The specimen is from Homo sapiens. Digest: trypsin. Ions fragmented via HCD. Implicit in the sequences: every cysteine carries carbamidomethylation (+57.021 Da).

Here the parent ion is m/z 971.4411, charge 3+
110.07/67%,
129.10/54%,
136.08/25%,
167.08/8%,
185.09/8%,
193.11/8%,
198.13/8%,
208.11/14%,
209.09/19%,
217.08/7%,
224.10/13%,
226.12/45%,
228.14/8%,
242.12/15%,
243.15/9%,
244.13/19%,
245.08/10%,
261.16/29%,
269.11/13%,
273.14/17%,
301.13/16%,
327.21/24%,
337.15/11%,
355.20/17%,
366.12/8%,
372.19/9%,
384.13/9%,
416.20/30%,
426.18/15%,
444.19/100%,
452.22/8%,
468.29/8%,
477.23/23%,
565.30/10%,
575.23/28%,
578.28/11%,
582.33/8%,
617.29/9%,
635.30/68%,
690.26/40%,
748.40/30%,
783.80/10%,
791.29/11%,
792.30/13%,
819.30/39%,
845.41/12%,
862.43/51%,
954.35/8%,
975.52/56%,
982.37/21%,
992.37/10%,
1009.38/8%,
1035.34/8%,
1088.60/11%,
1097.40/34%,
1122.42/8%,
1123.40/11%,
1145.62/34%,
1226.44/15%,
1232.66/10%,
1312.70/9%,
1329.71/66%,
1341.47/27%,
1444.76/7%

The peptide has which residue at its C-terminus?
That is lysine (K).

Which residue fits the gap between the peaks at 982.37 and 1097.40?
Delta = 115.03; match: aspartate (D) (residue mass 115.03).

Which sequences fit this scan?
[Acetyl]-TYHMDEYDEDKNPSGIINLGTSENK 0.99

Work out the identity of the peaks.
immonium H = 110.07; y1-H2O = 129.10; immonium Y = 136.08; PS-H2O internal = 167.08; PS internal = 185.09; SE internal = 217.08; PSG-H2O internal = 224.10; IN internal = 228.14; PSG internal = 242.12; y2-H2O = 243.15; y2-NH3 = 244.13; DE internal = 245.08; y2 = 261.16; HM internal = 269.11; YH-CO internal = 273.14; YH internal = 301.13; PSGI internal = 355.20; y3-H2O = 372.19; HMD internal = 384.13; a3 = 416.20; b3-H2O = 426.18; b3 = 444.19; PSGII internal = 468.29; y4 = 477.23; b4 = 575.23; y5 = 578.28; PSGIIN internal = 582.33; y6-H2O = 617.29; y6 = 635.30; b5 = 690.26; y7 = 748.40; b12-NH3²⁺ = 783.80; b12²⁺ = 792.30; b6 = 819.30; y8-NH3 = 845.41; y8 = 862.43; y9 = 975.52; b7 = 982.37; y10 = 1088.60; b8 = 1097.40; y11 = 1145.62; b9 = 1226.44; y12 = 1232.66; y13 = 1329.71; b10 = 1341.47

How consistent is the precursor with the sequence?
Calc. m/z 971.4345, error +6.8 ppm.

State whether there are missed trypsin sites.
Total missed: 1 (after K11).